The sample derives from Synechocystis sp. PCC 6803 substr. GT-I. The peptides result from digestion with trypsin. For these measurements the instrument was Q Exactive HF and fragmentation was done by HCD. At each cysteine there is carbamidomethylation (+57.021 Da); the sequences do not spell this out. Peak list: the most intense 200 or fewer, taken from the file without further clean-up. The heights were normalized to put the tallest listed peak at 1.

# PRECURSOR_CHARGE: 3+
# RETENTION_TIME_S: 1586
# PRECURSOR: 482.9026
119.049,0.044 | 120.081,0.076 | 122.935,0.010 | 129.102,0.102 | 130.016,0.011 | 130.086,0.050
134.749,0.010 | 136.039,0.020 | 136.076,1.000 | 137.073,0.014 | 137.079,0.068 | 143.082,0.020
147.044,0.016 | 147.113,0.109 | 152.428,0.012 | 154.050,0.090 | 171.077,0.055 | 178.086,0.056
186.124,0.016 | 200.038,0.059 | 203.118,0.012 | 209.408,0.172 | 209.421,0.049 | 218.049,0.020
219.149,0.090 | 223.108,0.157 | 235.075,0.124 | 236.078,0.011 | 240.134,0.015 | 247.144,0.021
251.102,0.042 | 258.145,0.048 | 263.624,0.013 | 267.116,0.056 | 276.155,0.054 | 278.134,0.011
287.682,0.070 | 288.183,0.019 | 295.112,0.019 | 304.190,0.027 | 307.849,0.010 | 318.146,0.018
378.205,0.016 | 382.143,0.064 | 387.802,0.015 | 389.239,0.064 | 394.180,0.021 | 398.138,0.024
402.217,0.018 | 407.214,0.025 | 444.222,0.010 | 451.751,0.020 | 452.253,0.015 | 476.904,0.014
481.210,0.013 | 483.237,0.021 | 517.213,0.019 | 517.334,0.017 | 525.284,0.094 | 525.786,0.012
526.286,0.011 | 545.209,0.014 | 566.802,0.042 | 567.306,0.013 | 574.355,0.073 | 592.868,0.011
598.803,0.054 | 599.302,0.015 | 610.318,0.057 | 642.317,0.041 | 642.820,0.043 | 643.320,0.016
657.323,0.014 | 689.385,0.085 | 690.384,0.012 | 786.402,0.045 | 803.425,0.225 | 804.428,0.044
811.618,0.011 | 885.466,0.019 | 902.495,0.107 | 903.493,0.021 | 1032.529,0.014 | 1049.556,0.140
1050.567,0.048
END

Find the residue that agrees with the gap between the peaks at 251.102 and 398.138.
Peak-to-peak difference 147.036; matches methionine (M) with oxidation, residue mass 147.035.

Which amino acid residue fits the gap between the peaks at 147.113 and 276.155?
The difference is 129.042, which corresponds to glutamate (E), residue mass 129.043.

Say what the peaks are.
147.113 [y1] | 276.155 [y2] | 389.239 [y3] | 517.334 [y4] | 574.355 [y5] | 287.682 [y5^2+] | 689.385 [y6] | 803.425 [y7] | 402.217 [y7^2+] | 902.495 [y8] | 451.751 [y8^2+] | 1049.556 [y9] | 525.284 [y9^2+] | 598.803 [y10^2+] | 642.317 [y11^2+] | 251.102 [b2] | 398.138 [b3] | 545.209 [b4] | 129.102 [y1-H2O] | 130.086 [y1-NH3] | 258.145 [y2-H2O] | 786.402 [y7-NH3] | 885.466 [y8-NH3] | 1032.529 [y9-NH3] | 566.802 [y10-CH4SO^2+] | 610.318 [y11-CH4SO^2+] | 481.210 [b4-CH4SO] | 223.108 [a2] | 517.213 [a4] | 476.904 [prec-H2O^3+] | 186.124 [int(GK)] | 219.149 [int(FV-CO)] | 235.075 [int(SM(ox))] | 247.144 [int(FV)] | 267.116 [int(M(ox)F-CO)] | 295.112 [int(M(ox)F)] | 382.143 [int(SM(ox)F)] | 394.180 [int(M(ox)FV)] | 120.081 [imm(F)] | 136.076 [imm(Y)] | 137.079 [imm(Y) isotope] | 236.078 [int(SM(ox)) isotope] | 288.183 [y5^2+ isotope] | 452.253 [y8^2+ isotope] | 525.786 [y9^2+ isotope] | 526.286 [y9^2+ 2nd isotope] | 567.306 [y10-CH4SO^2+ isotope] | 599.302 [y10^2+ isotope] | 642.820 [y11^2+ isotope] | 643.320 [y11^2+ 2nd isotope] | 690.384 [y6 isotope] | 804.428 [y7 isotope] | 903.493 [y8 isotope] | 1050.567 [y9 isotope]

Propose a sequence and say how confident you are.
YSM(ox)FVNDGKIEK
How sure: 0.99
Alternative assignments: none

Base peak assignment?
The peak at m/z 136.076 is assigned to imm(Y), which represents the immonium ion of tyrosine.

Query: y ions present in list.
y1, y2, y3, y4, y5, y6, y7, y8, y9, y10 and y11.

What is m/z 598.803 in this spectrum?
At m/z 598.803 the ion is y10^2+, which denotes the last 10 residues (MFVNDGKIEK), charge 2+.